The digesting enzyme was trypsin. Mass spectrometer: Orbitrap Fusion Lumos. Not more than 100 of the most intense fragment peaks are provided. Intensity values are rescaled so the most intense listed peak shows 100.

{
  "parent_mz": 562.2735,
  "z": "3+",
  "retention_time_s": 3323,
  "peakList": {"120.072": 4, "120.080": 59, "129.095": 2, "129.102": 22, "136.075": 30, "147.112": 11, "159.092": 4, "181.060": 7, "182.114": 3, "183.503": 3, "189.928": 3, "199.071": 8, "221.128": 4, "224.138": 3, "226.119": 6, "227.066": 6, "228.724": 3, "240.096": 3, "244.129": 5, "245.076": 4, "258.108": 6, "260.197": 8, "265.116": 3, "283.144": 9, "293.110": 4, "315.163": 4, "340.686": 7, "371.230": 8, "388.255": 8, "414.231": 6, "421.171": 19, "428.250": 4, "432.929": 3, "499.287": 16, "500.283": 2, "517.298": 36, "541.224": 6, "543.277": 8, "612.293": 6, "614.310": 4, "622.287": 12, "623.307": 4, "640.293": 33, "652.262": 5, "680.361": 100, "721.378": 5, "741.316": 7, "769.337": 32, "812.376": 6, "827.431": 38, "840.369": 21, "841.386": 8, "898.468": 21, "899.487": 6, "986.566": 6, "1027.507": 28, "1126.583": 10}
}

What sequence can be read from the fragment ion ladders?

Precursor m/z 562.2735, charge 3+, neutral mass 1683.799 Da.

y series, read from the C-terminus, beginning at water plus a proton (19.018):
y1 147.112: +128.094 = K
y2 260.197: +113.085 = L/I
y3 388.255: +128.058 = Q
y4 517.298: +129.043 = E
y5 680.361: +163.063 = Y
y6 827.431: +147.070 = F
y7 898.468: +71.037 = A
y8 1027.507: +129.039 = E
y9 1126.583: +99.076 = V
What remains between the final y ion and the whole peptide (MH+)? 558.22 = residues not identified by this step

Partial sequence: <gap 558.22>VEAFYEQLK. L is written for L/I.

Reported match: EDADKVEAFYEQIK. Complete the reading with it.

558.22: EDADK, 558.229 by calculation
Peptide mass: 1683.799 Da (calculated).

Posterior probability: 99%
Assigned peaks: imm(F) = 120.080 | y1-H2O = 129.102 | imm(Y) = 136.075 | y1 = 147.112 | b2-H2O = 227.066 | int(EQ-H2O) = 240.096 | int(DK) = 244.129 | b2 = 245.076 | int(EQ) = 258.108 | y2 = 260.197 | int(ADK) = 315.163 | y5²⁺ = 340.686 | y3-NH3 = 371.230 | y3 = 388.255 | int(YEQ) = 421.171 | int(KVEA) = 428.250 | y4-H2O = 499.287 | y4 = 517.298 | b5-H2O = 541.224 | b6-H2O = 640.293 | y5 = 680.361 | b7-H2O = 769.337 | y6 = 827.431 | b8-H2O = 840.369 | y7 = 898.468 | y8 = 1027.507 | y9 = 1126.583